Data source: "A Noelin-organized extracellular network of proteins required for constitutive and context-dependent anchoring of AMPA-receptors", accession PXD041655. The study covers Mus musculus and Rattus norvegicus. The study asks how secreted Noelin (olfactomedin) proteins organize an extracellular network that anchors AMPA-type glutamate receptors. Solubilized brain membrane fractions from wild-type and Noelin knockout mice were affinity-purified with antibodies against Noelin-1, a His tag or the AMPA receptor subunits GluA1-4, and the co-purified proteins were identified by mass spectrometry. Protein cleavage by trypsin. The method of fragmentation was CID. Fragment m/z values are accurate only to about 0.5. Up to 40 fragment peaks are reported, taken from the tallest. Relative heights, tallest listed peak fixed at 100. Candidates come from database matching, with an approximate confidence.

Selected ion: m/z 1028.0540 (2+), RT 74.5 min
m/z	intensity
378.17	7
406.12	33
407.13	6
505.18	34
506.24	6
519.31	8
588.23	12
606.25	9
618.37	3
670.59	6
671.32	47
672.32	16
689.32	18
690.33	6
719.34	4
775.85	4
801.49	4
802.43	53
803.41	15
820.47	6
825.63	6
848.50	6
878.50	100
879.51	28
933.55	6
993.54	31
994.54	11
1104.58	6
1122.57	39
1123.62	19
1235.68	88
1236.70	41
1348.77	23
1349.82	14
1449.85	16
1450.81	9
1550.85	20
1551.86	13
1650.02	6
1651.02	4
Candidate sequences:
#1 [+27.9949]-TYIVTTILEDPYVMLKK: possible, 55%
#2 T[+27.9949]YIVTTILEDPYVMLKK: unlikely, 30%
Localization is not certain.
Neutral mass: 2054.093 Da
Peak annotations for the leading candidate: 378.17 is a3; 406.12 is b3; 407.13 is b3 M+1; 505.18 is b4; 506.24 is b4 M+1; 519.31 is y4; 588.23 is b5-H2O; 606.25 is b5; 618.37 is y5; 689.32 is b6-H2O; 775.85 is y13²⁺; 802.43 is b7-H2O; 803.41 is b7-H2O M+1; 820.47 is b7; 825.63 is y14²⁺; 878.50 is y7; 879.51 is y7 M+1; 933.55 is b8; 993.54 is y8; 994.54 is y8 M+1; 1104.58 is y9-H2O; 1122.57 is y9; 1123.62 is y9 M+1; 1235.68 is y10; 1236.70 is y10 M+1; 1348.77 is y11; 1349.82 is y11 M+1; 1449.85 is y12; 1450.81 is y12 M+1; 1550.85 is y13; 1551.86 is y13 M+1; 1650.02 is y14; 1651.02 is y14 M+1